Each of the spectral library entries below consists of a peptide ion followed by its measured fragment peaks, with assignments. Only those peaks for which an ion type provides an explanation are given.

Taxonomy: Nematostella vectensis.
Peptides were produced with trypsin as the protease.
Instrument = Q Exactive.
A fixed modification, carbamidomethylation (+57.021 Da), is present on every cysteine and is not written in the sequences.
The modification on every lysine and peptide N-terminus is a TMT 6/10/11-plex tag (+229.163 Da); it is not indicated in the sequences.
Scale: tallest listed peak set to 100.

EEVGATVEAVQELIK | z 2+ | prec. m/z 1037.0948
101.0709 3 immonium Q
102.0550 1 immonium E
171.1120 1 internal-AV
201.0862 1 internal-EA
201.1226 3 internal-TV
228.1334 4 internal-VQ
230.1693 81 intact tag
258.1075 8 internal-QE
299.1700 2 internal-AVQ
331.2162 14 a1
357.1756 4 internal-VQE
359.2112 35 b1
359.2481 2 y1-NH3
371.1907 4 internal-QEL
376.2743 100 y1
428.2127 3 internal-EAVQ
460.2587 16 a2
488.2534 66 b2
489.3579 40 y2
559.3268 13 a3
587.3216 31 b3
602.4412 26 y3
644.3422 24 b4
687.3848 8 a5
713.4720 3 y4-H2O
715.3792 28 b5
731.4834 16 y4
788.4321 3 a6
798.4169 9 b6-H2O
816.4262 28 b6
841.5282 3 y5-H2O
859.5410 18 y5
887.5012 3 a7
897.4847 16 b7-H2O
915.4951 17 b7
958.6106 10 y6
1016.5432 2 a8
1026.5264 2 b8-H2O
1029.6484 11 y7
1044.5371 33 b8
1087.5793 1 a9
1097.5637 2 b9-H2O
1115.5741 29 b9
1140.6816 1 y8-H2O
1158.6893 9 y8
1214.6418 16 b10
1257.7571 5 y9
1342.6974 5 b11
1358.8044 6 y10
1429.8387 2 y11
1471.7411 8 b12
1486.8613 5 y12
1584.8241 4 b13
1714.9657 1 y14
ID confidence: 99%